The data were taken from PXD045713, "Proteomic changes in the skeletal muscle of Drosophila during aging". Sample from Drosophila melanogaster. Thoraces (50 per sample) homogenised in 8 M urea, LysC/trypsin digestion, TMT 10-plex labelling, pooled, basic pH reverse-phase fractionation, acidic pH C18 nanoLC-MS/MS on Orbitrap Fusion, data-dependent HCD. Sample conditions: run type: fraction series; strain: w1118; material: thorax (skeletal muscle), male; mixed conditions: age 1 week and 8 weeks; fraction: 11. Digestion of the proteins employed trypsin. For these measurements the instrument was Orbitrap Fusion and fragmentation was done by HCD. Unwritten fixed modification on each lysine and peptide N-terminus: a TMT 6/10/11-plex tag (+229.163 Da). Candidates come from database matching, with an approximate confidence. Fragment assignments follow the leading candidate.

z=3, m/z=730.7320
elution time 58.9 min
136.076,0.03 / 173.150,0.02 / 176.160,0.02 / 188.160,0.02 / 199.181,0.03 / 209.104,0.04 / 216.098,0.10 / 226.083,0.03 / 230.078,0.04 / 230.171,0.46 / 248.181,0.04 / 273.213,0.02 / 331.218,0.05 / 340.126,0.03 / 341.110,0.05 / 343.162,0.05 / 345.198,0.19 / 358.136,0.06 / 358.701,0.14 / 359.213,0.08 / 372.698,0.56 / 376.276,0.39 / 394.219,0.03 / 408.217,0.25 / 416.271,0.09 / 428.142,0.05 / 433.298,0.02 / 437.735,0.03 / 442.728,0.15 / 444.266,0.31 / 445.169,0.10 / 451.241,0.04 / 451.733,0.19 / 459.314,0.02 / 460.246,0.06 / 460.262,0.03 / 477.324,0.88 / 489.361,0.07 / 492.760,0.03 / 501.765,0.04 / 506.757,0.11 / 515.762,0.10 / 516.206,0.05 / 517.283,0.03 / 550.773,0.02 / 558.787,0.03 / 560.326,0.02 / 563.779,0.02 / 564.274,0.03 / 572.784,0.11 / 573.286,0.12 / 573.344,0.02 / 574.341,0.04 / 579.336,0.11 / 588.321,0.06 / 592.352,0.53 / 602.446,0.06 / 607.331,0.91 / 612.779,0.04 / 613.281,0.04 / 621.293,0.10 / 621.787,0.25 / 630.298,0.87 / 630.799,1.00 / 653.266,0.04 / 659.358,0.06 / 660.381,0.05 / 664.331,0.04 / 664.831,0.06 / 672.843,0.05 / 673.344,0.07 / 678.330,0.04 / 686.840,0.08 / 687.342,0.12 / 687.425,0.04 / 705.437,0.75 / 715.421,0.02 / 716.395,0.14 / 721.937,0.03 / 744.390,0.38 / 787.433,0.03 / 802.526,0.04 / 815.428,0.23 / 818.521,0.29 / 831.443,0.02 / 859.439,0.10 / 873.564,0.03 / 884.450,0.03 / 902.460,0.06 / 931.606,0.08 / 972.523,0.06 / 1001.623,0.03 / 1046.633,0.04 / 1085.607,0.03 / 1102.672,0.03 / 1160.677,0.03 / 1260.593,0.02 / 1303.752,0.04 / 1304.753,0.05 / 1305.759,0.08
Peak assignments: 376.28 -> y1 +K, 477.32 -> y2 +T, 592.35 -> y3 +D, 705.44 -> y4 +L, 818.52 -> y5 +I, 931.61 -> y6 +L, 1046.63 -> y7 +D, 1160.68 -> y8 +N, 345.20 -> b1 +D, 444.27 -> b2 +V, 607.33 -> b3 +Y, 744.39 -> b4 +H, 372.70 -> b4(2+), 815.43 -> b5 +A, 408.22 -> b5(2+), 902.46 -> b6 +S, 451.73 -> b6(2+), 515.76 -> b7(2+) +Q, 572.78 -> b8(2+) +N, 630.30 -> b9(2+) +D, 686.84 -> b10(2+) +L, 459.31 -> y2-H2O, 574.34 -> y3-H2O, 687.43 -> y4-H2O, 884.45 -> b6-H2O, 442.73 -> b6-H2O(2+), 506.76 -> b7-H2O(2+), 563.78 -> b8-H2O(2+), 564.27 -> b8-NH3(2+), 621.29 -> b9-H2O(2+), 621.79 -> b9-NH3(2+), 678.33 -> b10-NH3(2+), 416.27 -> a2, 579.34 -> a3, 716.40 -> a4, 787.43 -> a5, 209.10 -> internal-HA, 216.10 -> internal-SQ, 230.08 -> internal-ND, 343.16 -> internal-NDL, 358.14 -> internal-QND, 445.17 -> internal-SQND, 136.08 -> Y immonium, 230.17 -> intact tag, 573.29 -> b8(2+) M+1, 630.80 -> b9(2+) M+1, 687.34 -> b10(2+) M+1
Possible identities:
* DVYHASQNDLILDTK, probability 99%
Elemental formula: C91[13C]8H158N22[15N]2O31 | Error: +0.4 ppm | Matched intensity: 82% | Measured neutral mass: 2189.174 Da | Stretches of unproven order: none
Probable co-eluting peptide: ETGAAAELLK (2+, m/z 730.94): 460.26 -> b2, 489.36 -> y2, 517.28 -> b3, 588.32 -> b4, 602.45 -> y3, 659.36 -> b5, 802.53 -> y5, 859.44 -> b7, 873.56 -> y6, 972.52 -> b8, 1001.62 -> y8, 1085.61 -> b9, 1102.67 -> y9